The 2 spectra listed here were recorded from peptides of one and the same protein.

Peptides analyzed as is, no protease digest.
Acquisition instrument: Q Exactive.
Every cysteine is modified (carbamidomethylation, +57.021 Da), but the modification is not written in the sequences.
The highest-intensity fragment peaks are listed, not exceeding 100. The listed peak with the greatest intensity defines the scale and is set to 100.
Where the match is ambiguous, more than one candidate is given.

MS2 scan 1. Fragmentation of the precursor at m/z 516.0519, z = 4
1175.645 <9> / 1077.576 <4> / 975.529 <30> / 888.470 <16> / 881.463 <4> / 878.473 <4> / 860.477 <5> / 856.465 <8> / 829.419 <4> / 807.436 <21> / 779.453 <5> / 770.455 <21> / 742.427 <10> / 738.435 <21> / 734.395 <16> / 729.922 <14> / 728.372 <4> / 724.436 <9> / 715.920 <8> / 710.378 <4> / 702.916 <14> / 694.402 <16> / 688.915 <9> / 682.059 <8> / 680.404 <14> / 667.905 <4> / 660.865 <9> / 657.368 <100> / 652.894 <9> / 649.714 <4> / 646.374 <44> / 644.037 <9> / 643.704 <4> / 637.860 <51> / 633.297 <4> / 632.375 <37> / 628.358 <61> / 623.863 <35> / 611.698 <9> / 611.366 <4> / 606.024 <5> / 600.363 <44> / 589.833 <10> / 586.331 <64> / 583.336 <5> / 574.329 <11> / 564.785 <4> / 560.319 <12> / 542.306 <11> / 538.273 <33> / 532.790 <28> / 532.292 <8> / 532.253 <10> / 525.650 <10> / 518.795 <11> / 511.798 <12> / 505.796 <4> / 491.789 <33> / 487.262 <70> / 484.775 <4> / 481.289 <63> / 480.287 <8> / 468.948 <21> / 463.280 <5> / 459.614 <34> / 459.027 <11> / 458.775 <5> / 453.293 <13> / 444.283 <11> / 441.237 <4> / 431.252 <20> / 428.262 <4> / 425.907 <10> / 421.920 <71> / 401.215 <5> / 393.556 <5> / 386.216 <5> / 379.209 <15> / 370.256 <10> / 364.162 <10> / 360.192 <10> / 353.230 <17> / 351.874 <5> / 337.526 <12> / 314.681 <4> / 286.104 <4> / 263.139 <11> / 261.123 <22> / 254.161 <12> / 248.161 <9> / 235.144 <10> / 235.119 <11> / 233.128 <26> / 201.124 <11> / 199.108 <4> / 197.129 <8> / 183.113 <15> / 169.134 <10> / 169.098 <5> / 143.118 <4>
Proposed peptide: (pyro)-QVARYRPRAPIIAVTRNP
Reliability: 99%
Marked peaks: 386.22 is y3; 487.26 is y4; 586.33 is y5; 657.37 is y6; 770.46 is y7; 652.89 is y12^2; 379.21 is b6^2; 337.53 is b8^3; 589.83 is b10^2; 393.56 is b10^3; 646.37 is b11^2; 431.25 is b11^3; 702.92 is b12^2; 468.95 is b12^3; 738.44 is b13^2; 525.65 is b14^3; 611.37 is b16^3; 532.79 is b9-NH3^2; 637.86 is b11-NH3^2; 694.40 is b12-NH3^2; 729.92 is b13-NH3^2; 779.45 is b14-NH3^2; 183.11 is a2; 511.80 is prec-NH3^4; 428.26 is internal AVTR; 611.70 is b16^3 13C

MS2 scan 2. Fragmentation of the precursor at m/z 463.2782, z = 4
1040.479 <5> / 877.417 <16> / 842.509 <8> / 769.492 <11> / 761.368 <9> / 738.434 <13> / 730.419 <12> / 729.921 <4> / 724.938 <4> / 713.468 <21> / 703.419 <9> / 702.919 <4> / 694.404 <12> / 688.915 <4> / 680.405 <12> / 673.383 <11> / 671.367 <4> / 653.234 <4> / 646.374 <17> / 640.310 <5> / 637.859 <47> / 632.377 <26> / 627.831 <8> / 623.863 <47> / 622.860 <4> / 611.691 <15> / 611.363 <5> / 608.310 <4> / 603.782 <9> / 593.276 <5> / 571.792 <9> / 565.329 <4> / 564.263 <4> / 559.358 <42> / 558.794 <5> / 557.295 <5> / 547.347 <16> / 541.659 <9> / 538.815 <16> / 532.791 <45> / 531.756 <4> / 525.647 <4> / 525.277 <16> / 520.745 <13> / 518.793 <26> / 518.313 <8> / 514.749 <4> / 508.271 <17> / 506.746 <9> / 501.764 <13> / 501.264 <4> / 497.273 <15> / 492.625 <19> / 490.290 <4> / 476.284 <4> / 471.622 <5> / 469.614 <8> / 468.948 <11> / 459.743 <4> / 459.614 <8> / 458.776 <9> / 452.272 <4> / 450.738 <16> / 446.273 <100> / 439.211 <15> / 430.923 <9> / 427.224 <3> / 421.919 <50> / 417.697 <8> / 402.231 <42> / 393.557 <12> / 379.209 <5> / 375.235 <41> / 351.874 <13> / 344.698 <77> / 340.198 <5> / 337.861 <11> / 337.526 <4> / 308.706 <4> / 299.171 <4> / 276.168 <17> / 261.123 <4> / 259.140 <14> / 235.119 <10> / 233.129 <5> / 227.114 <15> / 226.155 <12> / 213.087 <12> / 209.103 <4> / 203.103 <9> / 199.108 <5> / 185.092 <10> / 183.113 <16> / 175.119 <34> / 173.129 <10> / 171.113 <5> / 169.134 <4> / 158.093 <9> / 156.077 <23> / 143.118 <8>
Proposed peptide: (pyro)-QVARYRPRAPIIAVTR
Reliability: 99%
Marked peaks: 175.12 is y1; 276.17 is y2; 375.24 is y3; 446.27 is y4; 559.36 is y5; 769.49 is y7; 547.35 is y10^2; 471.62 is y12^3; 379.21 is b6^2; 337.53 is b8^3; 393.56 is b10^3; 646.37 is b11^2; 702.92 is b12^2; 468.95 is b12^3; 738.43 is b13^2; 492.63 is b13^3; 525.65 is b14^3; 158.09 is y1-NH3; 259.14 is y2-NH3; 497.27 is b8-NH3^2; 532.79 is b9-NH3^2; 637.86 is b11-NH3^2; 694.40 is b12-NH3^2; 729.92 is b13-NH3^2; 183.11 is a2; 458.78 is prec-H2O^4

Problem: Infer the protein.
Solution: Pyruvate kinase PKM (Pkm, P52480, Mus musculus).

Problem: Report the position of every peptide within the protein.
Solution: QVARYRPRAPIIAVTR (440-455), QVARYRPRAPIIAVTRNP (440-457).

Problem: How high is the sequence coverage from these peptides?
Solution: Of 531 residues, they cover 18 (3%).